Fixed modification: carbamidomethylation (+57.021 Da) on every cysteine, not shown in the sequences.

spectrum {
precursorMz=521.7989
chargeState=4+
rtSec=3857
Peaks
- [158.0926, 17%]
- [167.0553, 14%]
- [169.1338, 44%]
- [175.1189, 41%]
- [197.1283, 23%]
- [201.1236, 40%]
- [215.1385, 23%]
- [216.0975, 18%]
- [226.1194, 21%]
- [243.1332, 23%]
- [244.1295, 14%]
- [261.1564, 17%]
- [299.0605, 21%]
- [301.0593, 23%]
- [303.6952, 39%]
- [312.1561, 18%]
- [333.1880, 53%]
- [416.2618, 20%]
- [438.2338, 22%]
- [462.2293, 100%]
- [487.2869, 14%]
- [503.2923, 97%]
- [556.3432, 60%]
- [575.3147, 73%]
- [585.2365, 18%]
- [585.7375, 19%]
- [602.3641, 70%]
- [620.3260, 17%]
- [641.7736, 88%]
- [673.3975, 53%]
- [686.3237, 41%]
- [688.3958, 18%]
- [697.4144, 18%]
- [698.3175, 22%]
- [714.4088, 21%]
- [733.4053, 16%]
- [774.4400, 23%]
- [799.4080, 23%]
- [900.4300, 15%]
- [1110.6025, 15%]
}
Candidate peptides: {"KVSQLPVDIFDKGTPVVNK": "weak, 60%"}
Neutral mass: 2083.166 Da
Fragment ions: y(2) = 261.1564 | y(7) = 714.4088 | b(5) = 556.3432 | y(2)-17 = 244.1295 | b(10)-17 = 1110.6025
Another precursor seems to contribute: QIAAAMTTTAVSGLAR/3 at m/z 521.28, with y(1) = 175.1189 | y(4) = 416.2618 | y(5) = 503.2923 | y(6) = 602.3641 | y(7) = 673.3975

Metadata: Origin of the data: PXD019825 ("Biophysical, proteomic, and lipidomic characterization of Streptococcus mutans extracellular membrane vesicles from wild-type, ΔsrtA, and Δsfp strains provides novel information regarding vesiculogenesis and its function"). The sample is from Streptococcus mutans serotype C. Sample conditions: material: cytoplasmic membrane; medium: Terleckyj defined medium; genotype: srtA deletion. Proteins were cut into peptides with trypsin. Data were collected on Q Exactive HF.